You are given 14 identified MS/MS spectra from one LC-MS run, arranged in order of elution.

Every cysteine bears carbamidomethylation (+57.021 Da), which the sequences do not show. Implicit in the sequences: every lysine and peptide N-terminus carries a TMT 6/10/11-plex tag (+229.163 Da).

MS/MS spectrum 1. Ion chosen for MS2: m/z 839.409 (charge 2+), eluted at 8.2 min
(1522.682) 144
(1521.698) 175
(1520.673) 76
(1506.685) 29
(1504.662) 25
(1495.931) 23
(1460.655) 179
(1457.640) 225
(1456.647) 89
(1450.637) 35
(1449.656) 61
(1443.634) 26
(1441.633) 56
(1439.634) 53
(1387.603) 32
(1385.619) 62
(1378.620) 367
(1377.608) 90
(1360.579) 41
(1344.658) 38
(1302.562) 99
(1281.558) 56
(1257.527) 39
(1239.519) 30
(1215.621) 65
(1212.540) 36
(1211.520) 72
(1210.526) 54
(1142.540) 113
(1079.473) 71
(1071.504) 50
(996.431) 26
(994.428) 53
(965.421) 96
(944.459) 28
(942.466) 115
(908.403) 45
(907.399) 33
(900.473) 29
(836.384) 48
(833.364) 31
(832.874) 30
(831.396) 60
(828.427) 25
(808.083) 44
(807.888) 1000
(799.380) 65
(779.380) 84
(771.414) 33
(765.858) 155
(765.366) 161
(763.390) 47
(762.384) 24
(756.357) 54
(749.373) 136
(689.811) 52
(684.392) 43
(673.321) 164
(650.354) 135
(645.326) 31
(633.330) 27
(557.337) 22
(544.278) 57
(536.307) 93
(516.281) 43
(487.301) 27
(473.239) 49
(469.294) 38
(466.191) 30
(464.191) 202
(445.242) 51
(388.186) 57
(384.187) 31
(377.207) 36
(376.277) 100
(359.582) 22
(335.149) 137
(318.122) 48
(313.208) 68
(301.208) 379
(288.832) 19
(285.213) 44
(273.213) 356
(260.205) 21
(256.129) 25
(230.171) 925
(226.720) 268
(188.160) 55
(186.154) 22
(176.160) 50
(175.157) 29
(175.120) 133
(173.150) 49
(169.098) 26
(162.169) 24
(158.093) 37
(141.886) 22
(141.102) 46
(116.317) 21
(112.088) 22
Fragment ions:
112.088 imm R-NH3
158.093 y1-NH3
175.120 y1
230.171 whole tag
273.213 a1
301.208 b1
318.122 y2-NH3
335.149 y2
464.191 y3
469.294 b3
684.392 b5
771.414 b6
907.399 y8
994.428 y9
1360.579 y13-NH3
1377.608 y13
Hits:
* APASQSGASLDECR - fairly high
Molecular formula: C64[13C]4H113N20[15N]O26S

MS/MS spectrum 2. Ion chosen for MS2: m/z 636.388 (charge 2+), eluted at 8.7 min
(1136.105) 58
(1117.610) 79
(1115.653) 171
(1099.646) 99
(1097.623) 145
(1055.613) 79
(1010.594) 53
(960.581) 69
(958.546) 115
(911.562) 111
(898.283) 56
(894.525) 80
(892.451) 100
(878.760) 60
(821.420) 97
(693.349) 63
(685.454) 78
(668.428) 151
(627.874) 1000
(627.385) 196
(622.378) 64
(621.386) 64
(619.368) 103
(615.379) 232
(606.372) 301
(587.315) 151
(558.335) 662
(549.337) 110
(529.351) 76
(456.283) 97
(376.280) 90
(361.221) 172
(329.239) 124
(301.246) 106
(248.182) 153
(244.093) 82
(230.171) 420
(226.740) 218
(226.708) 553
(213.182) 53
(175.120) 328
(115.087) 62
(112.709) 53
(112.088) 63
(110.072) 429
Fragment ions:
112.088 imm R-NH3
175.120 y1
230.171 whole tag
301.246 a1
329.239 b1
361.221 y3
456.283 b6(2+)
529.351 b3
549.337 b8(2+)
587.315 y5
627.385 p-H2O(2+)
627.874 p-NH3(2+)
668.428 b4-NH3
685.454 b4
894.525 b6-NH3
911.562 b6
1010.594 b7
1097.623 b8
Hits:
* VLSRPEVSR - high
Molecular formula: C52[13C]4H99N16[15N]O16

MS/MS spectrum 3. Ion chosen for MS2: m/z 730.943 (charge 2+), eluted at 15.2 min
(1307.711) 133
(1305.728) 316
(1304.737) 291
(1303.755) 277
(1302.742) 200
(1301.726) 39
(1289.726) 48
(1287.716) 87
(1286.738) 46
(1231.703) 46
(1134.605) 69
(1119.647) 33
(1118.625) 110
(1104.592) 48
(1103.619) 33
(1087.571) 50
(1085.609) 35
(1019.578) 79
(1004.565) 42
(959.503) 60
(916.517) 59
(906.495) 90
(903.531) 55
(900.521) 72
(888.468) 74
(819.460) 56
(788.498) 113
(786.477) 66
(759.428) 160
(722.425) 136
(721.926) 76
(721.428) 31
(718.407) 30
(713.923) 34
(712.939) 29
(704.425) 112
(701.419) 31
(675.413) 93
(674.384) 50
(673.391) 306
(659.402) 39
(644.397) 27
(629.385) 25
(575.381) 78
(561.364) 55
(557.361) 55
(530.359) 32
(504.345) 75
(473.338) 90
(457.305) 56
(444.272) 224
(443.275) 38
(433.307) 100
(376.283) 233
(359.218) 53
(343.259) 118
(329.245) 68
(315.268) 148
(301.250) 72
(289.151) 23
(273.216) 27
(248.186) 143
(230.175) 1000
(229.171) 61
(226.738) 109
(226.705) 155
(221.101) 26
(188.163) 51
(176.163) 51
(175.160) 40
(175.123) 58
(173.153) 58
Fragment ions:
230.175 whole tag
315.268 a1
343.259 b1
376.283 y1
433.307 y2
443.275 y6-H2O(2+)
457.305 b2
530.359 a3
561.364 y3
673.391 b4
674.384 b4 iso1
675.413 y4
721.926 p-H2O(2+)
722.425 p-NH3(2+)
786.477 b5
788.498 y5
900.521 b6
903.531 y6
1004.565 y7
1085.609 b8
1118.625 y8
1119.647 y8 iso1
Hits:
* INTDLNQGK - high
Molecular formula: C57[13C]8H111N15[15N]2O20
Another precursor seems to contribute: VDISDEAQK/2 at m/z 731.93, with b2 444.272, y2 504.345, b3 557.361, y3 575.381, b4 644.397, y4 704.425, b5 759.428, y5 819.460, b6 888.468, y6 906.495, b7 959.503, y7 1019.578, b8 1087.571, y8 1134.605

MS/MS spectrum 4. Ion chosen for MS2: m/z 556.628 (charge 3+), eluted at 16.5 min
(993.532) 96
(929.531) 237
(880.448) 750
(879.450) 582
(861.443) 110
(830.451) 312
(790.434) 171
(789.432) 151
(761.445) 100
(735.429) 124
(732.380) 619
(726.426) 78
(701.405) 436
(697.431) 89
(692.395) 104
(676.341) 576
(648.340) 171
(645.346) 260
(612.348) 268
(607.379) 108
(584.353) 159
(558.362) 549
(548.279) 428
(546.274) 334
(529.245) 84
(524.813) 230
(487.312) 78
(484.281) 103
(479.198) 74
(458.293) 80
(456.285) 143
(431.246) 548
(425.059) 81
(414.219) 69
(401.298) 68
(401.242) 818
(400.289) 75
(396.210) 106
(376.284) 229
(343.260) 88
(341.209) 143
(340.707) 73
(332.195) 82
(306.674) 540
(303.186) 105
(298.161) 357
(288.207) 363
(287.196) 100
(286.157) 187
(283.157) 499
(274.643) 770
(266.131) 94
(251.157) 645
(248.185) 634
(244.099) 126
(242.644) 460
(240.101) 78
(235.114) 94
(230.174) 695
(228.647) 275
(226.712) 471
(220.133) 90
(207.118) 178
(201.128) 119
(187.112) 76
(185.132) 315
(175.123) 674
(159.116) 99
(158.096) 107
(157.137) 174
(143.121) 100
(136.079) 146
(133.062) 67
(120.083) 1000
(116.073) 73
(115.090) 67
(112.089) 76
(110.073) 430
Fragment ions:
112.089 imm R-NH3
120.083 imm F
158.096 y1-NH3
175.123 y1
230.174 whole tag
286.157 y2-NH3
287.196 b1
303.186 y2
401.242 b2
414.219 y3-NH3
431.246 y3
484.281 b3-CH4SO
529.245 y4-NH3
546.274 y4
548.279 b3
612.348 b4-CH4SO
645.346 y5
648.340 a4
676.341 b4
732.380 y6
789.432 b5
861.443 y7-H2O
879.450 y7
Hits:
* GNM[Oxidation]QLFSVDQQR - high
Molecular formula: C67[13C]4H115N20[15N]O23S

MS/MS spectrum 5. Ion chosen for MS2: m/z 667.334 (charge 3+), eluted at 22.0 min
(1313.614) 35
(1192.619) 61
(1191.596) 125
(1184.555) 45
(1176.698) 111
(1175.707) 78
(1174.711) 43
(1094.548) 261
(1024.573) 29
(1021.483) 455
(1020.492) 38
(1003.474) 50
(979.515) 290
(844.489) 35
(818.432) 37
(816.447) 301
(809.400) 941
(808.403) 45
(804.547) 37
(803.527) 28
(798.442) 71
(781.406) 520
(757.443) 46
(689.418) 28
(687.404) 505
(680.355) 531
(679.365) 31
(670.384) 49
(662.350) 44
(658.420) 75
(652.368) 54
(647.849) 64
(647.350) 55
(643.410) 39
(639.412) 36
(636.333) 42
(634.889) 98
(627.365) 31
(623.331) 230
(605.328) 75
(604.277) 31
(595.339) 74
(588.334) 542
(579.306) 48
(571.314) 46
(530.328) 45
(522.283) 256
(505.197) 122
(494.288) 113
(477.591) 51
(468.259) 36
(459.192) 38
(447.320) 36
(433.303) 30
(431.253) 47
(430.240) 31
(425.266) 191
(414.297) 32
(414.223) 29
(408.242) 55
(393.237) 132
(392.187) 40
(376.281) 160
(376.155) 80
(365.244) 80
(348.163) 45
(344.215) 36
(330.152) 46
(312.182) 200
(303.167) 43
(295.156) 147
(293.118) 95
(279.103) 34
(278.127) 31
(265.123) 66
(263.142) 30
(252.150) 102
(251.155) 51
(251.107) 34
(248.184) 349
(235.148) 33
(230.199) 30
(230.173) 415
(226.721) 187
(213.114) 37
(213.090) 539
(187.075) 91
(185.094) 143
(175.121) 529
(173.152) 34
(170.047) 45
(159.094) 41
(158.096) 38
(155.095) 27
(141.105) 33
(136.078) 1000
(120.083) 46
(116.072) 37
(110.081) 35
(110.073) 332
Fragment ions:
110.073 imm H
136.078 imm Y
158.096 y1-NH3
175.121 y1
185.094 int PD-CO
187.075 int GE
213.090 int PD
230.173 whole tag
235.148 int VY-CO
251.107 int DY-CO
251.155 int LH
263.142 int VY
265.123 int YE-CO
279.103 int DY
293.118 int YE
295.156 y2-NH3
312.182 y2
365.244 a1
376.155 int PDY
392.187 int YEV
393.237 b1
408.242 y3-NH3
414.223 int YLH
425.266 y3
494.288 a2
505.197 int EPDY
522.283 b2
588.334 y4
595.339 a3
604.277 int PDYEV
605.328 b3-H2O
623.331 b3
652.368 a4
662.350 b4-H2O
680.355 b4
687.404 y5
781.406 a5
798.442 y6-H2O
809.400 b5
816.447 y6
979.515 y7
1003.474 b7-H2O
1021.483 b7
1094.548 y8
1184.555 b8
1191.596 y9
1192.619 y9 iso1
Hits:
* YETGEPDYEVYLHR - high
Molecular formula: C88[13C]4H131N20[15N]O29

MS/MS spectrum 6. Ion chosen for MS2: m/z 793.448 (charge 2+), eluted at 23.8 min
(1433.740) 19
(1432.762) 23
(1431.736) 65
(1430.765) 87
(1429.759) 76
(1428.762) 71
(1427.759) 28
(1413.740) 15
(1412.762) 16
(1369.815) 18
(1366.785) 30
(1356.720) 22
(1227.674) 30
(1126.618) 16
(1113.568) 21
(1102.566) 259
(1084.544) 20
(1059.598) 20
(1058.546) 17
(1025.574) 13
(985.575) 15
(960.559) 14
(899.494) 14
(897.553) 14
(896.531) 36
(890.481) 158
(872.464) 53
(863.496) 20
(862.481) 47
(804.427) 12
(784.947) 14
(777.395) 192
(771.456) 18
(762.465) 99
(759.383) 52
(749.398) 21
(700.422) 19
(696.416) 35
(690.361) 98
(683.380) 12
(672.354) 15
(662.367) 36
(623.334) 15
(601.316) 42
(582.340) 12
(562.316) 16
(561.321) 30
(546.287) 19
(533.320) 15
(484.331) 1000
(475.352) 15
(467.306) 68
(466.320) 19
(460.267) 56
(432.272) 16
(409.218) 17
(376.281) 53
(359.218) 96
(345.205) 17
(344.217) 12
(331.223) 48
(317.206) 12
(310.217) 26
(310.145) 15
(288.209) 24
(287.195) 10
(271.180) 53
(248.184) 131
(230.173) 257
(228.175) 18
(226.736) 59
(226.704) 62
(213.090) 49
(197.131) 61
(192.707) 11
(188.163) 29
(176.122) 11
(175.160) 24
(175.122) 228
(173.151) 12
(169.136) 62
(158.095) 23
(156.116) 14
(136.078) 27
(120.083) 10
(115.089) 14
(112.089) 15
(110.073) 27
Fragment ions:
112.089 imm R-NH3
158.095 y1-NH3
169.136 int PV-CO
175.122 y1
176.122 y1 iso1
197.131 int PV
213.090 int PD
230.173 whole tag
271.180 y2-NH3
288.209 y2
310.145 int PDP
310.217 int PVL
331.223 a1
359.218 b1
409.218 int PDPV
432.272 a2
460.267 b2
466.320 y4-H2O
467.306 y4-NH3
484.331 y4
533.320 a3
561.321 b3
562.316 b3 iso1
582.340 y5-NH3
662.367 a4
672.354 b4-H2O
690.361 b4
696.416 y6
749.398 a5
759.383 b5-H2O
777.395 b5
862.481 a6
863.496 a6 iso1
872.464 b6-H2O
890.481 b6
896.531 y8
1025.574 y9
1084.544 b8-H2O
1102.566 b8
1126.618 y10
1227.674 y11
Hits:
* ETTESLPDPVLR - high
Molecular formula: C66[13C]4H117N16[15N]O24

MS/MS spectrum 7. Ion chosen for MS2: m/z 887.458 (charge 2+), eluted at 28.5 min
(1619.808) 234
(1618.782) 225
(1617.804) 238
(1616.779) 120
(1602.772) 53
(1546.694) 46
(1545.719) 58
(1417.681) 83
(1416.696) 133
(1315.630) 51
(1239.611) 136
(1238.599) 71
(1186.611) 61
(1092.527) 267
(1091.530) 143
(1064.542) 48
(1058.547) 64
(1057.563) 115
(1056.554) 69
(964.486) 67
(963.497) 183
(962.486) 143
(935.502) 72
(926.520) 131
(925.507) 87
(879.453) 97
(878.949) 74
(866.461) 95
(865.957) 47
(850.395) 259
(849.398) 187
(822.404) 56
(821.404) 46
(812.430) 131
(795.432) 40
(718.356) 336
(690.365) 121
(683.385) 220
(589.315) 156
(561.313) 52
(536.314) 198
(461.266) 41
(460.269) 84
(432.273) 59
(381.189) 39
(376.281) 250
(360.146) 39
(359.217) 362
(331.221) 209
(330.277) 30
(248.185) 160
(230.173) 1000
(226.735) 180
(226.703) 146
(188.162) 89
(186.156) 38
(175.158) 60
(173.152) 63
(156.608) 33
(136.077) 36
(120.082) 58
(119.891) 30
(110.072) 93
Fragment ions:
120.082 imm F
230.173 whole tag
331.221 a1
359.217 b1
360.146 int TEE
376.281 y1
432.273 a2
460.269 b2
461.266 b2 iso1
536.314 y2
561.313 a3
589.315 b3
683.385 y3
690.365 a4
718.356 b4
812.430 y4
821.404 a5
849.398 b5
878.949 p-NH3(2+)
879.453 p-NH3(2+) iso1
925.507 y5
962.486 b6
1056.554 y6
1091.530 b7
1238.599 b8
Hits:
* ETEEMLEFCK - high
Molecular formula: C71[13C]8H126N14[15N]2O25S2

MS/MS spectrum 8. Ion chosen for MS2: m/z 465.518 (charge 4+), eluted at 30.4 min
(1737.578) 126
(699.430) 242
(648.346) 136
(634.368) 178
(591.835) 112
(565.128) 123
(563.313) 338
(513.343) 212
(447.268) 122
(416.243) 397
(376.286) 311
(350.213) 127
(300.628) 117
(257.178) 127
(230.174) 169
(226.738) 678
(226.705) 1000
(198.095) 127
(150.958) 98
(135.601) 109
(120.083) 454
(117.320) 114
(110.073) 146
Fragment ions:
110.073 imm H
120.083 imm F
230.174 whole tag
257.178 y2(2+)
350.213 y3(2+)
376.286 y1
416.243 b2
513.343 y2
563.313 b3
634.368 b4
699.430 y3
Hits:
* ADFAQEVAVWHK - fairly high
Molecular formula: C81[13C]8H133N19[15N]2O22

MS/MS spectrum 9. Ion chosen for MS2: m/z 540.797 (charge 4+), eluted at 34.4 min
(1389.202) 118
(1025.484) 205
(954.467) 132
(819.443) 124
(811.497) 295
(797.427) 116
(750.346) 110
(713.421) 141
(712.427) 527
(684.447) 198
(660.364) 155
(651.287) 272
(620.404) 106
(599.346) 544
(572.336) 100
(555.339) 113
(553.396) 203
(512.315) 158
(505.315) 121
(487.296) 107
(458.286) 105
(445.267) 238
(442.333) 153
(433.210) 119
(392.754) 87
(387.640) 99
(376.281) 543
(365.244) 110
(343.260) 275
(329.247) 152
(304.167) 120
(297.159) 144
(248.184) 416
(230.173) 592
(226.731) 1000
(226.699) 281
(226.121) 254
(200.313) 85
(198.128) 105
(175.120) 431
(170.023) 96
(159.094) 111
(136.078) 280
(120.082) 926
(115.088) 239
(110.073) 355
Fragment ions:
120.082 imm F
175.120 y1
230.173 whole tag
297.159 int PQA
304.167 y2
433.210 y3
445.267 b3
599.346 b5
651.287 y5
712.427 b6
713.421 b6 iso1
750.346 y6
811.497 b7
954.467 y8
1025.484 y9
Hits:
* AGSPGIVVPQAGFVSMEER - high
Molecular formula: C92[13C]4H155N24[15N]O29S

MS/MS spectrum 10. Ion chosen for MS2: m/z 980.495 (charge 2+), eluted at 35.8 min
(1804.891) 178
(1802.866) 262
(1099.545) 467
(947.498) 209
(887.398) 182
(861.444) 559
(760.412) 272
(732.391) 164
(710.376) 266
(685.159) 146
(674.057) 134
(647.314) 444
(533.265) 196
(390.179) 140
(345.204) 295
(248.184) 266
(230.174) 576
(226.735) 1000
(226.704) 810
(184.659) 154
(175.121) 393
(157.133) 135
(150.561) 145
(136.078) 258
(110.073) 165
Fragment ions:
136.078 imm Y
175.121 y1
230.174 whole tag
345.204 b1
533.265 b3
647.314 b4
710.376 y5
760.412 b5
861.444 b6
1099.545 y8
Hits:
* DGMNLTPYEYIVCR - high
Molecular formula: C83[13C]4H135N20[15N]O26S2

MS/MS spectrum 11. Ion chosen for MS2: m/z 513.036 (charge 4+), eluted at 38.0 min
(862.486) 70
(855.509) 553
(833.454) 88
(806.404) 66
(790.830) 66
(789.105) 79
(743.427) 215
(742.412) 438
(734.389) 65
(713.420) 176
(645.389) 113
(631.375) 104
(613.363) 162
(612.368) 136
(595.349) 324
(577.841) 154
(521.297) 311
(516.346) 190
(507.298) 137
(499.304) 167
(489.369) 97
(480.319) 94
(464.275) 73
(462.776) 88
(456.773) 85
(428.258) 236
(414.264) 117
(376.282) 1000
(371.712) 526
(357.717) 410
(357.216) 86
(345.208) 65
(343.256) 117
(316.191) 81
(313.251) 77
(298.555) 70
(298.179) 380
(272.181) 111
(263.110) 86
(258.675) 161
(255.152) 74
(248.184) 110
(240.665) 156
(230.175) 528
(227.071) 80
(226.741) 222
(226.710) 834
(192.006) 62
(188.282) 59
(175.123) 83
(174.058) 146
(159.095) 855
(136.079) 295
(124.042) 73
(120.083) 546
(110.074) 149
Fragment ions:
110.074 imm H
120.083 imm F
159.095 imm W
230.175 whole tag
240.665 b2(2+)
263.110 int DF
298.179 b3(2+)
343.256 b1
371.712 b4(2+)
376.282 y1
428.258 b5(2+)
480.319 b2
516.346 y3-CH4SO
521.297 b6(2+)
577.841 b7(2+)
595.349 b3
613.363 b8(2+)
631.375 y4-CH4SO
742.412 b4
743.427 b4 iso1
806.404 y5-H2O
855.509 b5
Hits:
* IHDFLWLAEDGM[Oxidation]K - high
Molecular formula: C89[13C]8H147N19[15N]2O25S

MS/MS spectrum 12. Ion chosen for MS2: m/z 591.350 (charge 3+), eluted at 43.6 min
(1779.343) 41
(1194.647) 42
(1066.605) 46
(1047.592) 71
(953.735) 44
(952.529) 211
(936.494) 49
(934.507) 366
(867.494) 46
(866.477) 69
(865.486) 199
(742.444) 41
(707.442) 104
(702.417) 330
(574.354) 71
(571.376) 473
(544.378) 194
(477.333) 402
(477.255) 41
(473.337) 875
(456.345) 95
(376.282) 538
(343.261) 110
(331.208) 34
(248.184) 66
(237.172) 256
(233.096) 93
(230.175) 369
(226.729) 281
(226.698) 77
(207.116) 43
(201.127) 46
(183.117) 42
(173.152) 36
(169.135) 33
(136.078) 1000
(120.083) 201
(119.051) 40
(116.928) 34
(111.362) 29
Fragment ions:
136.078 imm Y
183.117 int SL-H2O
201.127 int SL
230.175 whole tag
237.172 y2(2+)
343.261 b1
376.282 y1
456.345 b2
473.337 y2
544.378 y3
571.376 b3
702.417 b4
707.442 y4
865.486 b5
866.477 b5 iso1
867.494 b5 iso2
934.507 b6-H2O
952.529 b6
1047.592 b7-H2O
Hits:
* ILDMYSLYAPK - high
Molecular formula: C78[13C]8H136N14[15N]2O21S

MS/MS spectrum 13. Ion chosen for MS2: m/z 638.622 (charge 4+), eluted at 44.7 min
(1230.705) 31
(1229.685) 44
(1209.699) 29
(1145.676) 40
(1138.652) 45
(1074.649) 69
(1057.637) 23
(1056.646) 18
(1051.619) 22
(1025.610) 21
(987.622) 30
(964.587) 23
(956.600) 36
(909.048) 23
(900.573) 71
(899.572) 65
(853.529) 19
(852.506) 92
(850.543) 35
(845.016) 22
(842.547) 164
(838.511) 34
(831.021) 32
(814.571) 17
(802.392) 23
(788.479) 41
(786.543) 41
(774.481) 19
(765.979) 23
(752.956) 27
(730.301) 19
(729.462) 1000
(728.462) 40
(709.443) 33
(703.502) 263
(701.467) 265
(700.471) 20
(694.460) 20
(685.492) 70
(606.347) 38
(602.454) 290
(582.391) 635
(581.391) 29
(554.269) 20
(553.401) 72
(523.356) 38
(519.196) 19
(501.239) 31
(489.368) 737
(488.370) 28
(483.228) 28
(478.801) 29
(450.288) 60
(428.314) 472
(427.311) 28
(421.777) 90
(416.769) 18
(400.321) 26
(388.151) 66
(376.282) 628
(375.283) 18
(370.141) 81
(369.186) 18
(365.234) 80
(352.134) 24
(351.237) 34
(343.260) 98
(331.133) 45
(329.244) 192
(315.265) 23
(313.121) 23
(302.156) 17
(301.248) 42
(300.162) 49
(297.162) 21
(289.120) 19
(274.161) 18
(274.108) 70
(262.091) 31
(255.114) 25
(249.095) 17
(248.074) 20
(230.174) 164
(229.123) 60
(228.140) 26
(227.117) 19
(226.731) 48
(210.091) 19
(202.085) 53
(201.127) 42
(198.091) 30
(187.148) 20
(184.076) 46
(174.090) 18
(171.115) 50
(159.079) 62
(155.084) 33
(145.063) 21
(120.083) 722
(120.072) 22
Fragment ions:
120.083 imm F
145.063 int GS
155.084 int PG
159.079 int SA
171.115 int LG
174.090 int SN-CO
184.076 int SN-H2O
201.127 int DL-CO
202.085 int SN
228.140 int LGG
229.123 int DL
230.174 whole tag
249.095 int M[Oxidation]T
262.091 int NM[Oxidation]
274.108 int SAD
289.120 int SSN
300.162 int ADL
301.248 a1
302.156 int PGF
329.244 b1
331.133 int GSAD
376.282 y1
400.321 a2
416.769 y5-H2O(2+)
428.314 b2
489.368 y2
582.391 b4
602.454 y3
685.492 y4-H2O
701.467 a5
703.502 y4
729.462 b5
786.543 y5-CH4SO
842.547 b6
850.543 y5
899.572 b7
900.573 b7 iso1
956.600 b8
964.587 y6
987.622 y7-CH4SO
1025.610 b9-H2O
1051.619 y7
1074.649 y8-CH4SO
1138.652 y8
1209.699 y9
1229.685 b11
1230.705 b11 iso1
Hits:
* VVPGFLGGSADLASSNM[Oxidation]TLLK - high
Molecular formula: C108[13C]8H193N25[15N]2O34S

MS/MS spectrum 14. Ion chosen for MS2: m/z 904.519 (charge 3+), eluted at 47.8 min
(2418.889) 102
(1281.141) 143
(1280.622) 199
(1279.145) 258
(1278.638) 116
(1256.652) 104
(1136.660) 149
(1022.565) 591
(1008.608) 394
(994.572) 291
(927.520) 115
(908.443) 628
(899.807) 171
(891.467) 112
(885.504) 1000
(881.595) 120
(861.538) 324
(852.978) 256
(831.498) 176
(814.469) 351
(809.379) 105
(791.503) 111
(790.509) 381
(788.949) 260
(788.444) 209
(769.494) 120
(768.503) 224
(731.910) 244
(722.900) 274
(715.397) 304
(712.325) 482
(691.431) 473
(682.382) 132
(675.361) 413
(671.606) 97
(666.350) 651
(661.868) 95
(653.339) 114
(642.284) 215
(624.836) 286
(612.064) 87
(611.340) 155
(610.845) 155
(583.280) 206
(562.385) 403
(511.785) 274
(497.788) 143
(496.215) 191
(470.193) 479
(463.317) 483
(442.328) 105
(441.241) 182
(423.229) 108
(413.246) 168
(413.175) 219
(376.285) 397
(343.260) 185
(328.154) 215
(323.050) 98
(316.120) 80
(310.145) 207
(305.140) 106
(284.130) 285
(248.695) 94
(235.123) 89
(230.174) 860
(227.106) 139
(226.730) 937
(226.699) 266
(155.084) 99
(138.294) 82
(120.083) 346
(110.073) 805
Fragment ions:
110.073 imm H
120.083 imm F
227.106 int PE
230.174 whole tag
235.123 int HP
310.145 int PET-H2O
328.154 int PET
343.260 b1
376.285 y1
441.241 int PETL
463.317 y2
511.785 b7(2+)
562.385 y3
624.836 b9(2+)
666.350 b10-H2O(2+)
675.361 b10(2+)
682.382 int PETLLQ
691.431 y4
715.397 b4
722.900 b11-H2O(2+)
731.910 b11(2+)
788.444 b12(2+)
788.949 b12(2+) iso1
790.509 y5
791.503 y5 iso1
814.469 b5
861.538 y6
885.504 b6
994.572 a7
1008.608 y7
1022.565 b7
1136.660 y8
Hits:
* INEEVAHPETLLQFAVEVSK - high
Molecular formula: C117[13C]8H201N27[15N]2O37

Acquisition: The analysed material came from Arabidopsis thaliana. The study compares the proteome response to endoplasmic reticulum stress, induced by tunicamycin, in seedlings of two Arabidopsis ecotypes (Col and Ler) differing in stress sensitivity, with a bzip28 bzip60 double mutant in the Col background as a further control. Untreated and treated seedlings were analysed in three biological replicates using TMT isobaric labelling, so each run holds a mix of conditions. Recorded for this sample: material: whole seedlings. Proteins were subjected to digestion with trypsin. Instrument and fragmentation method: Q Exactive, HCD.